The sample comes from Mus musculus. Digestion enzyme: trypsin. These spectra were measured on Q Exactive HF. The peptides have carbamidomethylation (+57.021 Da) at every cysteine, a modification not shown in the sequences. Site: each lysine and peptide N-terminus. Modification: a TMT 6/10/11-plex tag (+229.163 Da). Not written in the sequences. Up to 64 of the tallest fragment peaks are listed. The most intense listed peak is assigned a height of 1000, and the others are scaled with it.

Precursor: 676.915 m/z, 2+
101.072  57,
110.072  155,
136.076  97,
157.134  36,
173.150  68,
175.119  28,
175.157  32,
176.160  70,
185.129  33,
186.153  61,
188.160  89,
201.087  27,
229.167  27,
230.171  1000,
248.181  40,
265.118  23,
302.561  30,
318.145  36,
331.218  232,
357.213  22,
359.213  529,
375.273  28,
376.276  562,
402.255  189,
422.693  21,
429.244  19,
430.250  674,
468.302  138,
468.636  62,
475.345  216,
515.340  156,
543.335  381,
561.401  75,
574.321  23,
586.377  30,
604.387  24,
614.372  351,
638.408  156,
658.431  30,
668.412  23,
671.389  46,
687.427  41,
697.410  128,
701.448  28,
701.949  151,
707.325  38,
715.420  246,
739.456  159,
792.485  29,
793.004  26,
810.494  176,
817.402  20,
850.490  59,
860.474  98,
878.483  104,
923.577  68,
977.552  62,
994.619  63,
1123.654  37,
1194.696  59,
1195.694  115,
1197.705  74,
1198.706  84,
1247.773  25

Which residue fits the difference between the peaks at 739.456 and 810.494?
The residue matching the gap of 71.038 is alanine (A), residue mass 71.037.

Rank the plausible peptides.
1. EAIATYVK: confident

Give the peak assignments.
376.276: y1
475.345: y2
638.408: y3
739.456: y4
810.494: y5
923.577: y6
994.619: y7
359.213: b1
430.250: b2
543.335: b3
614.372: b4
715.420: b5
878.483: b6
977.552: b7
792.485: y5-H2O
697.410: b5-H2O
860.474: b6-H2O
331.218: a1
402.255: a2
515.340: a3
586.377: a4
687.427: a5
850.490: a6
157.134: int AI-CO
185.129: int AI
265.118: int TY
357.213: int AIAT
136.076: imm Y
230.171: cleaved tag